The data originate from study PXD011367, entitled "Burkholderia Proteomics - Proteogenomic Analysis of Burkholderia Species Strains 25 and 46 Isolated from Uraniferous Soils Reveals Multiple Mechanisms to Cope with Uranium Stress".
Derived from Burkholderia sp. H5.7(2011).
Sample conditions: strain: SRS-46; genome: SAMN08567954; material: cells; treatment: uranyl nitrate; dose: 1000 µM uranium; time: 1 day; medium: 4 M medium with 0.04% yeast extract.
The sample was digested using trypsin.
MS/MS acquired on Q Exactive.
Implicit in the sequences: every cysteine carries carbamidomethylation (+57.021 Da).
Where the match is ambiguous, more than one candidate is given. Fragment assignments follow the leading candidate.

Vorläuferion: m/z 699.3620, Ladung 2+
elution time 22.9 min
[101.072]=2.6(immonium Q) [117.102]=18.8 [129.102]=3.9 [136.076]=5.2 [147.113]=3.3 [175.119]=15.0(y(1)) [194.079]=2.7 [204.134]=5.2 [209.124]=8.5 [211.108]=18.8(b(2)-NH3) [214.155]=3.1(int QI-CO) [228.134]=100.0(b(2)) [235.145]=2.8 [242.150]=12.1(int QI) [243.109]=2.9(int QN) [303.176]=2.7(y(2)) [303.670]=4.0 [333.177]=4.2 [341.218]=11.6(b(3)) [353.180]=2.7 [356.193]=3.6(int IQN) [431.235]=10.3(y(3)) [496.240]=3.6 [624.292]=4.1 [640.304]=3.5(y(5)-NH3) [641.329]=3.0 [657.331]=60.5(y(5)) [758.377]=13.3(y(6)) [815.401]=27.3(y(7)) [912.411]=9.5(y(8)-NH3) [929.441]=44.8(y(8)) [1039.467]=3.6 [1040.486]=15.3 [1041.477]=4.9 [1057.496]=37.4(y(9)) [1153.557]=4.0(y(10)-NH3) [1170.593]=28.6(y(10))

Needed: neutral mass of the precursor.
1396.709 Da = 2 × (m/z − 1.00728).

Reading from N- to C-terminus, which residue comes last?
Arginine, symbol R.

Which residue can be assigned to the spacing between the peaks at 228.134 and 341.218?
The two peaks differ by 113.084; this matches leucine or isoleucine (L/I), residue mass 113.084.

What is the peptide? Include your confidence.
1. VQIQNGTPEQQR 99%

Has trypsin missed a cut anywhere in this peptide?
No missed cleavages.

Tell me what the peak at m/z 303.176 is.
m/z 303.176 represents y(2), namely the last 2 residues (QR), charge 1+.

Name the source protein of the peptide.
Valine--tRNA ligase (valS, A0AA88Z3G6, Burkholderia cepacia), residues 722 to 733; the same sequence is also encoded elsewhere (other genes: 1).